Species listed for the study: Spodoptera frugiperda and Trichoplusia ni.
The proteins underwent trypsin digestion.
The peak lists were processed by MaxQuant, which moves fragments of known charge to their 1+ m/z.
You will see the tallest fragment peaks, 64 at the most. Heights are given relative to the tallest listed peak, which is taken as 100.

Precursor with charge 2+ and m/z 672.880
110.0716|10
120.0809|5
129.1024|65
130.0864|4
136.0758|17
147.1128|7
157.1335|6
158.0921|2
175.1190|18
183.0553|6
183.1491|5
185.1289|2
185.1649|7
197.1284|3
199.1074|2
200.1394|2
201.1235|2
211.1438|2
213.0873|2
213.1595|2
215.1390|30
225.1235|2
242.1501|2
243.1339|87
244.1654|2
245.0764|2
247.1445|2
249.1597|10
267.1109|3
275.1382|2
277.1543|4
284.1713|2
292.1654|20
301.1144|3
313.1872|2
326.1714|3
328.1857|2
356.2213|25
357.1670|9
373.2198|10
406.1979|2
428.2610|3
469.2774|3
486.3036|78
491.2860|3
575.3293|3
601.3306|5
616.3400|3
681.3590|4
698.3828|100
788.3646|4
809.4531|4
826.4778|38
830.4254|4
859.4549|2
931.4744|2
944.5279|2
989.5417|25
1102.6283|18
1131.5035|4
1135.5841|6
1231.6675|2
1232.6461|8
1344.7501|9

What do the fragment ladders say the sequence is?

The neutral mass of the precursor (m/z 672.880, 2+) is 1343.745 Da.

y-ion series, C-terminus onward, starting at 19.018 (water plus a proton):
y1 175.1190: +156.1012 = R
y3 373.2198: +198.1008 = perhaps P + T (order unknown)
y4 486.3036: +113.0838 = L/I
y5 601.3306: +115.0270 = D
y6 698.3828: +97.0522 = P
y7 826.4778: +128.0950 = K
y8 989.5417: +163.0639 = Y
y9 1102.6283: +113.0866 = L/I
y10 1231.6675: +129.0392 = E
Last y ion to whole peptide (MH+): 113.09 = L/I

Beginning at a proton (1.007), read the b ions from the N-terminus:
b2 243.1339: +242.1266 = perhaps E + L/I, or K + N (order unknown)
b3 356.2213: +113.0874 = L/I
b? 859.4549: +503.2336 = residues left unassigned

Combined: LELYKPDL<gap 198.1008>R. These steps give only the mass of each gap. L = Leu or Ile.

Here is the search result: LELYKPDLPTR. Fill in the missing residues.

The gap of 198.1008 is PT, calculated 198.100.
Its calculated mass is 1343.745 Da, and the precursor gives 1343.745.

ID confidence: 99%
Explained peaks:
* 698.3828 = y6
* 243.1339 = b2
* 486.3036 = y4
* 826.4778 = y7
* 215.1390 = a2
* 989.5417 = y8
* 356.2213 = b3
* 292.1654 = y5-18(2+)
* 175.1190 = y1
* 1102.6283 = y9
* 136.0758 = immonium Y
* 249.1597 = internal LY-28
* 373.2198 = y3
* 1344.7501 = precursor
* 183.1491 = internal LP-28
* 601.3306 = y5
* 277.1543 = internal LY
* 681.3590 = y6-17
* 809.4531 = y7-17
* 616.3400 = y10(2+)
* 469.2774 = y4-17
* 326.1714 = internal PDL
* 213.0873 = internal PD
* 211.1438 = internal LP
* 199.1074 = internal PT
* 1231.6675 = y10
* 406.1979 = internal ELY
* 225.1235 = b2-18
* 158.0921 = y1-17
* 859.4549 = b7